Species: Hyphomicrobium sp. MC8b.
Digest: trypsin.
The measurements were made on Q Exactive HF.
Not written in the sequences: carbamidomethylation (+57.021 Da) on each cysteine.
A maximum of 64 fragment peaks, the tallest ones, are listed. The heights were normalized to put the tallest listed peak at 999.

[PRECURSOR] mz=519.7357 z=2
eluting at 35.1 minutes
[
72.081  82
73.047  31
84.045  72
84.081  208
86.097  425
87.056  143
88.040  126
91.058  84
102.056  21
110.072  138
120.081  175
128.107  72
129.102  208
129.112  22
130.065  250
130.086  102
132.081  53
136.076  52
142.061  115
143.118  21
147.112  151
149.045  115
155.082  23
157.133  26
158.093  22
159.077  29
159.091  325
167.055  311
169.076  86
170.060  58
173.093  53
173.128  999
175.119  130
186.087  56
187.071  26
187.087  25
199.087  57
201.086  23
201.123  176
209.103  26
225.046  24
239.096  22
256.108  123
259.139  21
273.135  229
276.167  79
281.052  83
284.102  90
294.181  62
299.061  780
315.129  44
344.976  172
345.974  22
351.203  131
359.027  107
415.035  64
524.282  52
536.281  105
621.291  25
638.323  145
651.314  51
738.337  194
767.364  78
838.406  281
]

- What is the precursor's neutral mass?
  Computed: 1037.457 Da. Method: (m/z − 1.00728) × 2.

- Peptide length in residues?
  It has 9 residues.

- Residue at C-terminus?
  Lysine [K].

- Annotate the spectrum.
  147.112: y1 +K
294.181: y2 +F
351.203: y3 +G
536.281: y5 +GQ
651.314: y6 +D
738.337: y7 +S
129.102: y1-H2O
130.086: y1-NH3
284.102: b2-NH3
87.056: a1
273.135: a2
84.045: imm. Q-NH3
84.081: imm. K-NH3
88.040: imm. D
120.081: imm. F
159.091: imm. W

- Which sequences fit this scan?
  1. NWSDGQGFK (firm)

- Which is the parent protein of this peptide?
  Membrane fusion protein, Cu(I)/Ag(I) efflux system (SAMN04488557_2454, A0A1I7NJU9, Hyphomicrobium facile), residues 299 to 307 (not unique: other genes encoding it, 1).